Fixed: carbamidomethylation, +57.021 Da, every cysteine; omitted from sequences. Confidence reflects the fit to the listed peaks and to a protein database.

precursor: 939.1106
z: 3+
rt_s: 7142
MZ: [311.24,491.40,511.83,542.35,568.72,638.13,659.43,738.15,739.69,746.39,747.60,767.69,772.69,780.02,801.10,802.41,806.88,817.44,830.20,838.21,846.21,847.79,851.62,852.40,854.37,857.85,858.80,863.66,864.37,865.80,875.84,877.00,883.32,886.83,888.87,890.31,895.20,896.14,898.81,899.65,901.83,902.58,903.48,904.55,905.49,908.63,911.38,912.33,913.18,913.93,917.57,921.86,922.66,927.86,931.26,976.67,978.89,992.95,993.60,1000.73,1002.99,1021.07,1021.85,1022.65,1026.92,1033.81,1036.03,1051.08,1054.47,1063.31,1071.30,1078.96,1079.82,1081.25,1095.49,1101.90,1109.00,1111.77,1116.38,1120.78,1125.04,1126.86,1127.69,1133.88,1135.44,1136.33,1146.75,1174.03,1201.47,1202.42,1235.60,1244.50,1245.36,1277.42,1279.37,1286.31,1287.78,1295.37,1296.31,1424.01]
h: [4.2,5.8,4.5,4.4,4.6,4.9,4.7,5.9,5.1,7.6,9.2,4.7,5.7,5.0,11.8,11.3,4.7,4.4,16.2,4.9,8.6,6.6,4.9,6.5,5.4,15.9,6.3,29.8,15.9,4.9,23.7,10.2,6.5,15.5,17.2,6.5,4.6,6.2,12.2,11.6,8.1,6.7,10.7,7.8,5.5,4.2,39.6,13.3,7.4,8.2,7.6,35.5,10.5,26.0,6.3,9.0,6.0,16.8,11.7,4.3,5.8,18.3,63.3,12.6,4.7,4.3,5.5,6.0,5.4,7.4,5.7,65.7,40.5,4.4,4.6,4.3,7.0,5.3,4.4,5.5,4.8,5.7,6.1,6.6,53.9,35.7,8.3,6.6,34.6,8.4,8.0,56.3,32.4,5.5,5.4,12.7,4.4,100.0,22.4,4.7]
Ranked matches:
1) NLTSMLDGYAMQCGHHLNINVFNR[+10.0083] (75%)
Peaks accounted for: {"1078.96": "b19^2 or y18^2", "1244.50": "y21^2", "1135.44": "y19^2", "911.38": "y15^2", "863.66": "y22^3", "875.84": "y14^2", "1021.07": "y17^2", "992.95": "y16^2", "801.10": "y20^3 or y13-H2O^2", "659.43": "y5", "311.24": "b3-H2O"}

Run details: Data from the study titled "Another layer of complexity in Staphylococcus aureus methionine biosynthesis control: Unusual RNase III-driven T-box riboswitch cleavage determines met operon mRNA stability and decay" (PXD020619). Source species: Staphylococcus aureus subsp. aureus str. Newman. Digested with trypsin. The fragments were produced by CID. Fragment masses are of low resolution, good to about 0.5 m/z.